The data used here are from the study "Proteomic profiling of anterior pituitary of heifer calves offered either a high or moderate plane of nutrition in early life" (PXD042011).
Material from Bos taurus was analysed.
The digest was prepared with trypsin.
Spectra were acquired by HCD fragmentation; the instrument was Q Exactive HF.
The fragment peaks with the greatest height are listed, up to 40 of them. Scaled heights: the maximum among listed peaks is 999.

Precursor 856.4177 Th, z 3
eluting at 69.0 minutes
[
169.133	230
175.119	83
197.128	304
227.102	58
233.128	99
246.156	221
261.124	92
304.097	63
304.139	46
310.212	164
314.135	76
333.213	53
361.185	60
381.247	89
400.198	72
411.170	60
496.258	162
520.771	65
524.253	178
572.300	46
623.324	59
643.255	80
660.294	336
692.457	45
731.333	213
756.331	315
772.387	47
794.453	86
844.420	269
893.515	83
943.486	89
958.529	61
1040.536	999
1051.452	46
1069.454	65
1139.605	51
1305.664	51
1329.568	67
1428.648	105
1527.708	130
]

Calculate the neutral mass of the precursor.
Take the m/z, subtract 1.00728, multiply what remains by 3, and you get 2566.231 Da.

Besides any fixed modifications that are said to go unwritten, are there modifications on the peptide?
No modification to report.

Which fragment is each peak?
- y(1) +R, 175.119
- y(2) +A, 246.156
- y(3) +D, 361.185
- y(6) +PSD, 660.294
- y(7) +A, 731.333
- y(8) +I, 844.420
- y(9) +V, 943.486
- y(10) +P, 1040.536
- y(10) 2+, 520.771
- y(11) +V, 1139.605
- b(5), 643.255
- b(6) +I, 756.331
- b(9) +PES, 1069.454
- b(11) +PY, 1329.568
- b(12) +V, 1428.648
- b(13) +V, 1527.708
- b(9)-H2O, 1051.452
- VP-CO internal, 169.133
- VP internal, 197.128
- PE internal, 227.102
- PY-CO internal, 233.128
- PY internal, 261.124
- PVI internal, 310.212
- PES internal, 314.135
- PVIA internal, 381.247

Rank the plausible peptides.
  FNDEHIPESPYVVPVIAPSDDAR, 0.99